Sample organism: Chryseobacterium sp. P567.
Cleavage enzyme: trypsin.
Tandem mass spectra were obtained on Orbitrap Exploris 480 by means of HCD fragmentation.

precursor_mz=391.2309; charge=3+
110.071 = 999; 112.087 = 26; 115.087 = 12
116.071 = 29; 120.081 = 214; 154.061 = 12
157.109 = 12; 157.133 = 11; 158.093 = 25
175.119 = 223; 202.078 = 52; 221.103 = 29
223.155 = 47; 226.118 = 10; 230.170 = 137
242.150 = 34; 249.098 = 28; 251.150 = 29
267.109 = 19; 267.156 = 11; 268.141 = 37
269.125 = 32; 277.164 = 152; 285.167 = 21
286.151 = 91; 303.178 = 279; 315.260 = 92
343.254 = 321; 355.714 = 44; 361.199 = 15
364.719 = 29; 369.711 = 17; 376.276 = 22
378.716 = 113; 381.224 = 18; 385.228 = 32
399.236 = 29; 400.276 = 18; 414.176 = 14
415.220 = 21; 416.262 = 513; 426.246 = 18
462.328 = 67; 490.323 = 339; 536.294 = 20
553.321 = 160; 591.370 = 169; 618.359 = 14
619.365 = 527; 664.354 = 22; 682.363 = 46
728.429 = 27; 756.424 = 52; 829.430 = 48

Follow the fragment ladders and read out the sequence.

The neutral mass calculated from the precursor m/z 391.2309 and charge 3+ is 1170.671 Da.

The y series goes from the C-terminus, and its starting value is water plus a proton (19.018):
y1 175.119: +156.101 = R
y2 303.178: +128.059 = Q
y3 416.262: +113.084 = L/I
y4 553.321: +137.059 = H
y5 682.363: +129.042 = E
y6 829.430: +147.067 = F
From the last y ion to the intact peptide (MH+): 342.25 = L/I with the terminal +229.16

b series, N-terminal end first, starting from the mass of a proton (1.007):
b1 343.254: +342.247 = L/I with the terminal +229.16
b2 490.323: +147.069 = F
b3 619.365: +129.042 = E
b4 756.424: +137.059 = H
Gap from the last b ion to MH+ - H2O: 397.24 = unidentified residues

(tmt)-LFEHIQR is the matched peptide, and its calculated mass is 1170.671 Da. The ladders do not distinguish L from I.

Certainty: 99%
Annotated peaks: Imm-H = 110.07; Imm-R-NH3 = 112.09; Imm-F = 120.08; y1-H2O+ = 157.11; y1-NH3+ = 158.09; y1+ = 175.12; internal HI-CO = 223.16; cleaved tag = 230.17; internal IQ = 242.15; internal EH-H2O = 249.10; internal HI = 251.15; internal EH = 267.11; y4++ = 277.16; y2-H2O+ = 285.17; y2-NH3+ = 286.15; y2+ = 303.18; a1+ = 315.26; b1+ = 343.25; b4-H2O++ = 369.71; b4++ = 378.72; precursor-H2O+++ = 385.23; y3-NH3+ = 399.24; internal FEH = 414.18; y6++ = 415.22; y3+ = 416.26; a2+ = 462.33; b2+ = 490.32; y4-NH3+ = 536.29; y4+ = 553.32; a3+ = 591.37; b3+ = 619.37; y5-H2O+ = 664.35; y5+ = 682.36; a4+ = 728.43; b4+ = 756.42; y6+ = 829.43